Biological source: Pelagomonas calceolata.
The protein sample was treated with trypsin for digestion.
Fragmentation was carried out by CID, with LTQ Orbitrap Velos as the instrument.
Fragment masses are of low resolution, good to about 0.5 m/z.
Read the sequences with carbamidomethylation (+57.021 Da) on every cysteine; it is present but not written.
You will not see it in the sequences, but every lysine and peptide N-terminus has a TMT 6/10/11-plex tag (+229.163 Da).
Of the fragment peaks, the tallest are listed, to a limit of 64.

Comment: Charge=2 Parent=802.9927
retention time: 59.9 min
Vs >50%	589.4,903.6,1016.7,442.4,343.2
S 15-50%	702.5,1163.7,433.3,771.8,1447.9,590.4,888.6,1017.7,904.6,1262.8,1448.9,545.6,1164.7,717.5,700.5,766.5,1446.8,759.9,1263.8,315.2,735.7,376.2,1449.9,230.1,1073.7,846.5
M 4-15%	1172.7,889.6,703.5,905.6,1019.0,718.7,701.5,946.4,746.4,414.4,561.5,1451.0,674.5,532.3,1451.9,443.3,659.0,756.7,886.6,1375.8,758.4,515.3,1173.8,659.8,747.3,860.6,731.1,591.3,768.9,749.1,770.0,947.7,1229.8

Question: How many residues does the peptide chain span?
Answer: The peptide is 11 residues long.

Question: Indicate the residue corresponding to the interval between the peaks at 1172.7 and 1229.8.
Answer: Here the gap is 57.1, a match for glycine (G) with its residue mass of 57.0.

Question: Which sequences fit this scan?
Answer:
- LVFLGEQGVGK (confidence 0.99)

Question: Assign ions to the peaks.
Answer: 589.4 (y4 or b3); 903.6 (y7); 1016.7 (y8); 442.4 (b2); 343.2 (b1); 702.5 (b4); 1163.7 (y9); 433.3 (y2); 888.6 (b6); 1017.7 (y8 13C); 904.6 (y7 13C); 1262.8 (y10); 1164.7 (y9 13C); 717.5 (y5); 700.5 (y5-NH3); 1263.8 (y10 13C); 315.2 (a1); 376.2 (y1); 1073.7 (b8); 846.5 (y6); 1172.7 (b9); 889.6 (b6 13C); 703.5 (b4 13C); 718.7 (y5 13C); 701.5 (y5-NH3 13C); 414.4 (a2); 561.5 (a3); 674.5 (a4); 532.3 (y3); 443.3 (b2 13C); 515.3 (y3-NH3); 1173.8 (b9 13C); 860.6 (a6); 1229.8 (b10)

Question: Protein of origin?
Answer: Uncharacterized protein (PCAL00307_LOCUS14026, A0A7S3ZYW7), residues 41 to 51 (not unique: other genes encoding it, 1).

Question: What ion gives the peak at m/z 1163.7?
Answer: m/z 1163.7: y9, the last 9 residues (FLGEQGVGK), charge 1+.

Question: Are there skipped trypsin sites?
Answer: No missed sites.